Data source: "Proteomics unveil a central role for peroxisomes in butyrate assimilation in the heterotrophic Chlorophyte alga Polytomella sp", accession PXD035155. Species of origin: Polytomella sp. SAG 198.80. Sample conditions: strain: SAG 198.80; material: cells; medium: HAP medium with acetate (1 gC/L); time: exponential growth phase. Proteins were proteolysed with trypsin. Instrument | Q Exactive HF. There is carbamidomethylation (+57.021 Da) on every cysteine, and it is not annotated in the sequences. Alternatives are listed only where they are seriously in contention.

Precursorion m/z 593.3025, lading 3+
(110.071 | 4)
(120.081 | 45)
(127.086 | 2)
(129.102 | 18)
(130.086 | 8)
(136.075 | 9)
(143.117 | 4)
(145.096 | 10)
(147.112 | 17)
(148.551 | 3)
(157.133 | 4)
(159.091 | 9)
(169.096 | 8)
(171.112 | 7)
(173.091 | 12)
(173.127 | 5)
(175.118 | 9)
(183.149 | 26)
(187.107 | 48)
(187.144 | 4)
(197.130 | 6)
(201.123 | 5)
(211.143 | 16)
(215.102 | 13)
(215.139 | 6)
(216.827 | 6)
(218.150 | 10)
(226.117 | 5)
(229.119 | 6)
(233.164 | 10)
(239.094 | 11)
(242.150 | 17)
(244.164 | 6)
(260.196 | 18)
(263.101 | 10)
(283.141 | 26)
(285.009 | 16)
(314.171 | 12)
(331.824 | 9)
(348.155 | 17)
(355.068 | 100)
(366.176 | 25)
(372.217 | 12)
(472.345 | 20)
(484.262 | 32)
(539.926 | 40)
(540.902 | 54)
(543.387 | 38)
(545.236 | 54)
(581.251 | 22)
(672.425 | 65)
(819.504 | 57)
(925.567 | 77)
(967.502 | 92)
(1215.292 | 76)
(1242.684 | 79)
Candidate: DVEPANFDAFEALVIK
Confidence: very likely, 90%
Monoisotopic mass: 1776.8934 Da
Precursor error: -4.4 ppm
Share of listed intensity explained: 35%
Protein match: Peptidase M16C associated domain-containing protein (PPAR00522_LOCUS9096, A0A7S0UVG3)
Location: 532-547
Neutral mass: 1776.886 Da
Order not fixed by the main ion series: D1-V2, E3-A9, L13-V14
Ions assigned: 120.08 imm F, 129.10 y1-H2O, 130.09 y1-NH3, 147.11 y1, 187.11 a2, 215.10 b2, 260.20 y2, 283.14 int PAN, 314.17 int EAL, 348.16 int AFE, 472.35 y4, 543.39 y5, 545.24 int PANFD, 672.43 y6, 819.50 y7